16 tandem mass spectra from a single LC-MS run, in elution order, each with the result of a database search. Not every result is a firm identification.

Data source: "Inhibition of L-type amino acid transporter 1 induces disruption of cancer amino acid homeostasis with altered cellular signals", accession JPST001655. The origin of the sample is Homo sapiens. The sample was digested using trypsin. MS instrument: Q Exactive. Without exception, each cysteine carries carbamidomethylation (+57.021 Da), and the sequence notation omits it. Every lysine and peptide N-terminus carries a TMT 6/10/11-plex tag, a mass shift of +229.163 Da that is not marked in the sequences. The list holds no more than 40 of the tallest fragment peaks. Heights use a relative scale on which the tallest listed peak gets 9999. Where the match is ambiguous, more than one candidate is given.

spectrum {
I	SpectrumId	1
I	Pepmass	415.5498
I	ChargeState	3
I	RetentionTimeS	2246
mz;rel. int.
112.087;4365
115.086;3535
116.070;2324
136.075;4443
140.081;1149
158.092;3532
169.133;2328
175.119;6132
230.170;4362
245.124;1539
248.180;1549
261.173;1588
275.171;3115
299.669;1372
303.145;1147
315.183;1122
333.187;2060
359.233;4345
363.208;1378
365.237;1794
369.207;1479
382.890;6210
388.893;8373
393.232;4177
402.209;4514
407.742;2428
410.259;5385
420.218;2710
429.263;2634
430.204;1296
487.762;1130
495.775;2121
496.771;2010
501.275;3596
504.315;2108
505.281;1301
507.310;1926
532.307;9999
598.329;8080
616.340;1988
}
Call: YRPVS[+79.9663]ASR
Reliability: secure
Share of listed intensity explained: 58%
Peptide ends: one end was not made by the enzyme
Order not fixed by the main ion series: P3-S5, A6-S7
Ion assignments: {"imm(R-NH3)": 112.09, "imm(Y)": 136.08, "y1-NH3": 158.09, "y1": 175.12, "tag ion": 230.17, "y2-NH3": 245.12, "b2^2+": 275.17, "y6-H3PO4^2+": 299.67, "y3-H2O": 315.18, "y3": 333.19, "a1": 365.24, "p-H3PO4^3+": 382.89, "b1": 393.23, "y4-H3PO4": 402.21, "b5-H3PO4^2+": 407.74, "y5-H3PO4": 501.28, "b2-NH3": 532.31, "y6-H3PO4": 598.33}

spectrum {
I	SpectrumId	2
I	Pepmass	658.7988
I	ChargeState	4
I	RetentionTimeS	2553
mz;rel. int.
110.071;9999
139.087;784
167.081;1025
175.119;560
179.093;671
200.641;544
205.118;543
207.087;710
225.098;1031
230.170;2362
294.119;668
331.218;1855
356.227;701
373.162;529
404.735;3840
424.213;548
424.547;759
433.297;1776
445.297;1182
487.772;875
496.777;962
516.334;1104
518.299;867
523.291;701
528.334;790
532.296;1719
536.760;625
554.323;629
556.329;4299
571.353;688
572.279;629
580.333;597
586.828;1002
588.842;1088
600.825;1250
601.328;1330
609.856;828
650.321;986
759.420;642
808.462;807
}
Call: unknown

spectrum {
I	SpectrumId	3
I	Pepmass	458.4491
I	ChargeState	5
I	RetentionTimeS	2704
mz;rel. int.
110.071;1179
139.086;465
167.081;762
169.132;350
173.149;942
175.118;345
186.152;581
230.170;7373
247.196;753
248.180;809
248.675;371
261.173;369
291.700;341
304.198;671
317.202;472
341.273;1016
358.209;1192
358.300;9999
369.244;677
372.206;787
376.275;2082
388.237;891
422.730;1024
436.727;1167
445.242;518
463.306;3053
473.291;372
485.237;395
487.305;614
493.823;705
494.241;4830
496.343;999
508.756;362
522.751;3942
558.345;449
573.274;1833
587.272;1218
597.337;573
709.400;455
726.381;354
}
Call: RPMEEDGEEKS[-18.0106]PSK
Reliability: probable
Share of listed intensity explained: 49%
Order not fixed by the main ion series: R1-E4, K10-P12
Ion assignments: {"tag ion": 230.17, "b4^2+": 372.21, "y1": 376.28, "b5^2+": 436.73, "y2": 463.31, "b6-H2O^2+": 485.24, "y5^2+": 493.82, "b6^2+": 494.24, "b7^2+": 522.75, "y6^2+": 558.35, "b8^2+": 587.27, "b3-NH3": 597.34, "b4-NH3": 726.38}

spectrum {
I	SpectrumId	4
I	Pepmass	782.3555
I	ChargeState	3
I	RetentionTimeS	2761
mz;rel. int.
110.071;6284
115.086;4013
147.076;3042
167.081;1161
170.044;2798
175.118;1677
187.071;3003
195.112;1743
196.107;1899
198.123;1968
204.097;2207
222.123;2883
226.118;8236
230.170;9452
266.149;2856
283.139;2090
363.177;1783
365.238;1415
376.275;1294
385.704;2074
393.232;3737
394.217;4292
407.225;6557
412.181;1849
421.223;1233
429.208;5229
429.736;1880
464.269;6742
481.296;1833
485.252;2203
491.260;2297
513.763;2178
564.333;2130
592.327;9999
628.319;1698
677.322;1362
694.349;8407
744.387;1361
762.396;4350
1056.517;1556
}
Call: YAQTS[+79.9663]PQGM[+15.9949]PQHPPAPQGQ
Reliability: favoured
Other candidates: YAQT[+79.9663]SPQGM[+15.9949]PQHPPAPQGQ, outside chance
Ion assignments (best match): {"imm(H)": 110.07, "y1": 147.08, "y2-NH3": 187.07, "int. PP": 195.11, "int. PQ-CO": 198.12, "y2": 204.10, "int. PQ": 226.12, "tag ion": 230.17, "int. PPA": 266.15, "int. PQG": 283.14, "int. PQH": 363.18, "a1": 365.24, "b1": 393.23, "y4-NH3": 412.18, "y4": 429.21, "b2": 464.27, "int. PPAPQ": 491.26, "a3": 564.33, "b3": 592.33, "int. PQHPPA": 628.32, "y7-NH3": 677.32, "y7": 694.35, "b5-H3PO4": 762.40, "y10": 1056.52}

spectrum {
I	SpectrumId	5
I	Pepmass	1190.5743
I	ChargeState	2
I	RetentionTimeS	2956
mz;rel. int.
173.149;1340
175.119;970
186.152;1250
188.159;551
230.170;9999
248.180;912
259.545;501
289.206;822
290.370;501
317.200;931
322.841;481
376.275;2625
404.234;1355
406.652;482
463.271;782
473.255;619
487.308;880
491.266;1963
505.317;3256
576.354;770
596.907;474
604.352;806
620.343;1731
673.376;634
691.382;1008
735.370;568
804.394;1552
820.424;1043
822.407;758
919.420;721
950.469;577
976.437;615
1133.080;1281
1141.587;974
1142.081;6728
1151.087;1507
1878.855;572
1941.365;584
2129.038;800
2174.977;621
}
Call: SSSISEEKGDS[+79.9663]DDEK
Reliability: secure
Share of listed intensity explained: 62%
Order not fixed by the main ion series: E7-S11
Ion assignments: {"tag ion": 230.17, "a1": 289.21, "b1": 317.20, "y1": 376.28, "b2": 404.23, "a3": 463.27, "b3-H2O": 473.26, "y2-H2O": 487.31, "b3": 491.27, "y2": 505.32, "a4": 576.35, "b4": 604.35, "y3": 620.34, "b5-H2O": 673.38, "b5": 691.38, "y4": 735.37, "y5-H3PO4": 804.39, "b6": 820.42, "y6-H3PO4": 919.42, "y7-H3PO4": 976.44, "p-H3PO4^2+": 1141.59}

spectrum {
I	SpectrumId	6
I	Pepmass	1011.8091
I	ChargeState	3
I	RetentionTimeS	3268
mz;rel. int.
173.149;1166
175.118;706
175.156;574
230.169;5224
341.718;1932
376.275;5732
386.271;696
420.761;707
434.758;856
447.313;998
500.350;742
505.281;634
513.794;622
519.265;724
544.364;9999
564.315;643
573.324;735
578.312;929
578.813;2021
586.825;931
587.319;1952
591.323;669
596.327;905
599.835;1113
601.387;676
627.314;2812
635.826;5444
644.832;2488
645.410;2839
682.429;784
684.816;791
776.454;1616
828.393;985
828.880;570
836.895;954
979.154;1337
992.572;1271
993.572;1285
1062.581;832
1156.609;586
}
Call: RRAS[+79.9663]WASEN[+0.9840]GETDAEGTQMTPAK isolated at M+1
Reliability: probable
Share of listed intensity explained: 65%
Order not fixed by the main ion series: R2-A6, S7-N9, G10-E15, G16-Q18
Ion assignments: {"tag ion": 230.17, "b4-H3PO4^2+": 341.72, "y1": 376.28, "b1": 386.27, "b5-H3PO4^2+": 434.76, "y2": 447.31, "b7-H3PO4^2+": 513.79, "b6^2+": 519.27, "y3": 544.36, "b8-H3PO4^2+": 578.31, "b8-H3PO4^2+ 13C": 578.81, "b9-H3PO4^2+": 635.83, "y4": 645.41, "b4-H3PO4": 682.43, "b9^2+": 684.82, "y5": 776.45, "b13-H3PO4^2+": 836.90, "y8": 1062.58}

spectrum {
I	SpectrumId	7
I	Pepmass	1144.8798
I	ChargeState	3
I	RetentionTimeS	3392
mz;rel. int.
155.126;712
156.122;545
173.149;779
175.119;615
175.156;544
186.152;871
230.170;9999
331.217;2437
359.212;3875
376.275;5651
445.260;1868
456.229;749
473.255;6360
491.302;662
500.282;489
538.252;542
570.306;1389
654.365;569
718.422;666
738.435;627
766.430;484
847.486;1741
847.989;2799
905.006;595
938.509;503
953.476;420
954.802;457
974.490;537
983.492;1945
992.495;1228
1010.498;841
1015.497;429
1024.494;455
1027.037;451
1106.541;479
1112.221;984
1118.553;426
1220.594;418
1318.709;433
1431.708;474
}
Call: ENPPVEDS[+79.9663]SDEDDKRNQGNLYDK isolated at M+1
Reliability: uncertain
Other candidates: ENPPVEDSS[+79.9663]DEDDKRNQGNLYDK isolated at M+1, uncertain
Ion assignments (best match): {"tag ion": 230.17, "a1": 331.22, "b1": 359.21, "y1": 376.28, "a2": 445.26, "b2-NH3": 456.23, "b2": 473.26, "y2": 491.30, "int. PPVED": 538.25, "b3": 570.31, "y3": 654.37, "a5": 738.44, "b5": 766.43, "y10^2+": 847.49, "y10^2+ 13C": 847.99, "y11^2+": 905.01, "y6": 938.51, "b7-H2O": 992.50, "b7": 1010.50, "y13^2+": 1027.04, "y9-H2O": 1318.71}

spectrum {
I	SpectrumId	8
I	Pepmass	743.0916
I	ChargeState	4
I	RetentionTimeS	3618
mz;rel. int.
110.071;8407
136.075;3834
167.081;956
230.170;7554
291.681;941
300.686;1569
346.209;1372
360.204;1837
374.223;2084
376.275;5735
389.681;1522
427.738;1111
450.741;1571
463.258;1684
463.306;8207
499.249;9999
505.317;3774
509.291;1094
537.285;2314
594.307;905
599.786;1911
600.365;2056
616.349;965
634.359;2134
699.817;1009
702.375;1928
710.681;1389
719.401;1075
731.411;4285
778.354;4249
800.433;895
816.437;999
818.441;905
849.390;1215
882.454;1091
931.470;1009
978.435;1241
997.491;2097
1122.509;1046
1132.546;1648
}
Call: GSYGS[+79.9663]DAEEEEYRQQLSEHSK isolated at M+2
Reliability: secure
Share of listed intensity explained: 53%
Order not fixed by the main ion series: G1-S2, S5-L16, S17-E18
Ion assignments: {"imm(H)": 110.07, "imm(Y)": 136.08, "tag ion": 230.17, "y3-H2O^2+": 291.68, "y3^2+": 300.69, "b2": 374.22, "y1": 376.28, "y2": 463.31, "a3": 509.29, "b3": 537.29, "b4": 594.31, "y3": 600.37, "b6-H3PO4": 778.35, "y5": 816.44, "b7-H3PO4": 849.39, "b8-H3PO4": 978.44}

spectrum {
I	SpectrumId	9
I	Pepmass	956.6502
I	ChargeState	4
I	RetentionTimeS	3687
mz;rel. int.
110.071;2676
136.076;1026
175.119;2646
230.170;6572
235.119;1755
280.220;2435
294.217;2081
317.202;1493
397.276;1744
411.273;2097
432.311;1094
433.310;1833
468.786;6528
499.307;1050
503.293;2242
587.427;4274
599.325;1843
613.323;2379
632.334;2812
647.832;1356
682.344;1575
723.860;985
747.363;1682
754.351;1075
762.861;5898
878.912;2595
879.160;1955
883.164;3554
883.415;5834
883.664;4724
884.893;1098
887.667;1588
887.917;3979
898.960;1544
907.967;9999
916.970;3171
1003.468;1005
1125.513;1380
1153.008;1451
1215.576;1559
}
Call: KPHDCES[+79.9663]S[+79.9663]TVS[+79.9663]EEDYFSSHRDELQSR
Reliability: outside chance
Other candidates: KPHDCES[+79.9663]S[+79.9663]T[+79.9663]VSEEDYFSSHRDELQSR, outside chance; KPHDCES[+79.9663]ST[+79.9663]VS[+79.9663]EEDYFSSHRDELQSR, outside chance; KPHDCESS[+79.9663]T[+79.9663]VS[+79.9663]EEDYFSSHRDELQSR, outside chance
Ion assignments (best match): {"imm(H)": 110.07, "imm(Y)": 136.08, "y1": 175.12, "tag ion": 230.17, "b1^2+": 294.22, "b3^2+": 411.27, "b4^2+": 468.79, "y4": 503.29, "b1": 587.43, "b6^2+": 613.32, "y5": 632.33, "b7-H3PO4^2+": 647.83, "y6": 747.36, "y12-NH3^2+": 754.35, "y12^2+": 762.86, "y14^2+": 884.89}

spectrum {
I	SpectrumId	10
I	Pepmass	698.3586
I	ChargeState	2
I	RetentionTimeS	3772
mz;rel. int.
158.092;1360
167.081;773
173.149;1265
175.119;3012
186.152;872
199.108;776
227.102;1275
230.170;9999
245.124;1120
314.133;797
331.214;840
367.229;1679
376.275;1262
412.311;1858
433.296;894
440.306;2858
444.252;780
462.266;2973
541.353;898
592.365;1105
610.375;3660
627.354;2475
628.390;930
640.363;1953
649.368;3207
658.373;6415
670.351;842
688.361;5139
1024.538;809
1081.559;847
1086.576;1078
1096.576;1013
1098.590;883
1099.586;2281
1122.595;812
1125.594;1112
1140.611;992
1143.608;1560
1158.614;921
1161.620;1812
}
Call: PLTS[+79.9663]PESLSR
Reliability: favoured
Ion assignments: {"y1-NH3": 158.09, "y1": 175.12, "tag ion": 230.17, "y2-NH3": 245.12, "int. PES": 314.13, "a2": 412.31, "b2": 440.31, "y4-H2O": 444.25, "y4": 462.27, "b3": 541.35, "b4-H3PO4": 610.38, "p-H3PO4^2+": 649.37, "y6-H2O": 670.35, "y6": 688.36}

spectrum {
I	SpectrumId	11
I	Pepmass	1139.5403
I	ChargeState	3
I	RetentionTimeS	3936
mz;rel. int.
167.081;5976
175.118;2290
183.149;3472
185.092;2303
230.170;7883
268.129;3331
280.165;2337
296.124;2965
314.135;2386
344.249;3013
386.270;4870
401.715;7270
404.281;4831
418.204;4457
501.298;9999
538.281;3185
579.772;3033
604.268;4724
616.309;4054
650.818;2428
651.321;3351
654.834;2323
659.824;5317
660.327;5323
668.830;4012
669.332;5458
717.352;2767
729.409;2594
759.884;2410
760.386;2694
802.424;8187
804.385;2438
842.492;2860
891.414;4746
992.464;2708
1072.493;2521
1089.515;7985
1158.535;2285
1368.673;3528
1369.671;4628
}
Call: RN[+0.9840]SVDTATSSSLSTPSEPLS[+79.9663]PTSSLGEERN
Reliability: probable
Share of listed intensity explained: 80%
Order not fixed by the main ion series: S3-D5, T6-T8, L12-S20, G26-E27, E28-N30
Ion assignments: {"int. PS-H2O": 167.08, "int. PS": 185.09, "tag ion": 230.17, "int. PSE-H2O": 296.12, "int. PSE": 314.14, "b1": 386.27, "b5^2+": 401.72, "y3": 418.20, "b2": 501.30, "b8^2+": 538.28, "y11-H3PO4^2+": 579.77, "y5": 604.27, "b10-H2O^2+": 616.31, "b11-H2O^2+": 659.82, "b11-H2O^2+ 13C": 660.33, "b11^2+": 668.83, "b11^2+ 13C": 669.33, "y6": 717.35, "b13-H2O^2+": 759.88, "b13-H2O^2+ 13C": 760.39, "b5": 802.42, "y7": 804.39, "y8": 891.41, "y9": 992.46, "y10-NH3": 1072.49, "y10": 1089.52, "y11-H3PO4": 1158.54, "y13-H3PO4": 1368.67, "y13-H3PO4 13C": 1369.67}

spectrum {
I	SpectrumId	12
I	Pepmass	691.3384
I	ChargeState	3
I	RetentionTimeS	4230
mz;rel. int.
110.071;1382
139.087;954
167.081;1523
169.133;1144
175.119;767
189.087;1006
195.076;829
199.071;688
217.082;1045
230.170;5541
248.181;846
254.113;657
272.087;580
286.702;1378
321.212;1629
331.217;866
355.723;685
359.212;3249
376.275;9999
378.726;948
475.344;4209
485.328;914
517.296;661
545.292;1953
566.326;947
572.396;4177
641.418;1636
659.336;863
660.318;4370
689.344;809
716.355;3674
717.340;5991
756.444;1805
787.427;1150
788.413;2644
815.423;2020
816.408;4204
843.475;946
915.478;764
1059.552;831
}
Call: EWN[+0.9840]GVVSES[+79.9663]DSPVK
Reliability: uncertain
Other candidates: EWNGVVSESDS[+79.9663]PVK isolated at M+1, uncertain
Ion assignments (best match): {"int. SE-CO": 189.09, "int. SE-H2O": 199.07, "int. SE": 217.08, "tag ion": 230.17, "y3^2+": 286.70, "y4-H2O^2+": 321.21, "a1": 331.22, "b1": 359.21, "y1": 376.28, "y5-H2O^2+": 378.73, "y2": 475.34, "a2": 517.30, "b2": 545.29, "y3": 572.40, "y4-H2O": 641.42, "b3": 660.32, "a4": 689.34, "b4": 717.34, "y5-H2O": 756.44, "a5": 788.41, "b5": 816.41, "y6-H3PO4": 843.48, "b6": 915.48, "y8-H3PO4": 1059.55}

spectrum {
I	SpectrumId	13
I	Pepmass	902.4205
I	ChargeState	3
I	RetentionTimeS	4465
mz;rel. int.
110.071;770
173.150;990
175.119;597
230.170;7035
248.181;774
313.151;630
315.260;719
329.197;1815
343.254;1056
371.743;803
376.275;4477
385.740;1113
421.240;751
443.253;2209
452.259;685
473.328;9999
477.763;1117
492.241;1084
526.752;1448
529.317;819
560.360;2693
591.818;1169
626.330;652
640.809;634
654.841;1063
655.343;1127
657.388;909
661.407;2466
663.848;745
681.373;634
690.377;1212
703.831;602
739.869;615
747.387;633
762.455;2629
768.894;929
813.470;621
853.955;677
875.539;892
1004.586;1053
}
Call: TRTS[+79.9663]IDS[+79.9663]IDS[+79.9663]GVELTTSPK
Reliability: uncertain
Other candidates: T[+79.9663]RTSIDS[+79.9663]IDS[+79.9663]GVELTTSPK, outside chance; TRT[+79.9663]SIDS[+79.9663]IDS[+79.9663]GVELTTSPK, outside chance
Ion assignments (best match): {"tag ion": 230.17, "b4-H3PO4^2+": 329.20, "y1": 376.28, "b5-H3PO4^2+": 385.74, "b6-H3PO4^2+": 443.25, "y2": 473.33, "b6^2+": 492.24, "b7-H3PO4^2+": 526.75, "y3": 560.36, "b9-H3PO4^2+": 640.81, "b4-H3PO4": 657.39, "y4": 661.41, "y5": 762.46, "y6": 875.54, "y7": 1004.59}

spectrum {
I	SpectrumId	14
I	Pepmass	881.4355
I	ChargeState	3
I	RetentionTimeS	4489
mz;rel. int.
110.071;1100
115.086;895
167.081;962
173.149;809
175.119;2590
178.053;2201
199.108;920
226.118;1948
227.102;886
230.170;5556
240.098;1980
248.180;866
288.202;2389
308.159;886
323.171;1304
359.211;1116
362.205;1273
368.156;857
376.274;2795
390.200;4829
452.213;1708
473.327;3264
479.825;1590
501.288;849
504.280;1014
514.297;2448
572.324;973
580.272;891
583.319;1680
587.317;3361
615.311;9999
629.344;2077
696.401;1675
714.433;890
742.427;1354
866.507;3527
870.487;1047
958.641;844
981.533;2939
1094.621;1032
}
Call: CPQPPQEQQQLN[+0.9840]GLIS[+79.9663]PELR
Reliability: probable
Share of listed intensity explained: 64%
Order not fixed by the main ion series: P2-Q3, P4-S16, P17-E18
Ion assignments: {"y1": 175.12, "int. PE-CO": 199.11, "int. PQ": 226.12, "int. PE": 227.10, "tag ion": 230.17, "y2": 288.20, "int. PQP": 323.17, "a1": 362.21, "b1": 390.20, "int. PPQE": 452.21, "y4": 514.30, "int. PPQEQ": 580.27, "y5-H3PO4": 583.32, "a3": 587.32, "b3": 615.31, "y6-H3PO4": 696.40, "y8-H3PO4": 866.51, "y9-H3PO4": 981.53, "y10-H3PO4": 1094.62}

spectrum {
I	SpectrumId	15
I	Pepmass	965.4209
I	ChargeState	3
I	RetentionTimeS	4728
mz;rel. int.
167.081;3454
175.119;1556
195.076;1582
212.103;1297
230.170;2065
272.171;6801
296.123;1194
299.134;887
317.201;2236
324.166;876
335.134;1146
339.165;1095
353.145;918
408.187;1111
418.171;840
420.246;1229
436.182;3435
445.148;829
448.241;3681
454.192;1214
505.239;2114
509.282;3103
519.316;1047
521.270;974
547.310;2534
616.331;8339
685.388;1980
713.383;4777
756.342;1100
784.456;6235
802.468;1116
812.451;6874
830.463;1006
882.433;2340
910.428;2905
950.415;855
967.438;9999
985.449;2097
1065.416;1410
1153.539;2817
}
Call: SMVS[+79.9663]PVPS[+79.9663]PTGTISVPNSCPAS[+79.9663]PR
Reliability: favoured
Other candidates: SMVS[+79.9663]PVPSPTGT[+79.9663]ISVPNSCPAS[+79.9663]PR, outside chance; SMVS[+79.9663]PVPSPT[+79.9663]GTISVPNSCPAS[+79.9663]PR, outside chance
Ion assignments (best match): {"y1": 175.12, "int. PN": 212.10, "tag ion": 230.17, "y2": 272.17, "int. PNS": 299.13, "b1": 317.20, "a2": 420.25, "b2": 448.24, "y5-H3PO4": 509.28, "a3": 519.32, "b3": 547.31, "b4-H3PO4": 616.33, "b5-H3PO4": 713.38, "y7-H3PO4": 756.34, "b6-H3PO4": 812.45, "a6": 882.43, "b6": 910.43, "y9-H3PO4": 967.44, "y9": 1065.42, "y11-H3PO4": 1153.54}

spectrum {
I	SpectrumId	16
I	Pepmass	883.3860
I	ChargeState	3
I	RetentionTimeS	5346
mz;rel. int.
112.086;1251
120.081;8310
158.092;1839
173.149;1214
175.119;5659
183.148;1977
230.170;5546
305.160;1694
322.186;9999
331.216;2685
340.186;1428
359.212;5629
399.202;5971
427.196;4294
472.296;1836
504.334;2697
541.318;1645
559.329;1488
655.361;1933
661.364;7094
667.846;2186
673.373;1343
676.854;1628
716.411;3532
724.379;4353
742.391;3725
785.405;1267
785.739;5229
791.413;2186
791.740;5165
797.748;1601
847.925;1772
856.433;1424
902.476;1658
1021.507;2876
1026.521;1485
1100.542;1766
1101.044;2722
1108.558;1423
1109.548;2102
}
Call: ELSNS[+79.9663]PLRENS[+79.9663]FGS[+79.9663]PLEFR
Reliability: probable
Share of listed intensity explained: 51%
Order not fixed by the main ion series: S5-S14, P15-E17
Ion assignments: {"imm(R-NH3)": 112.09, "imm(F)": 120.08, "y1-NH3": 158.09, "y1": 175.12, "tag ion": 230.17, "y2-NH3": 305.16, "y2": 322.19, "a1": 331.22, "int. PLE": 340.19, "b1": 359.21, "b2": 472.30, "b3-H2O": 541.32, "b3": 559.33, "b4-H2O": 655.36, "y5": 661.36, "b4": 673.37, "b5-H3PO4": 742.39}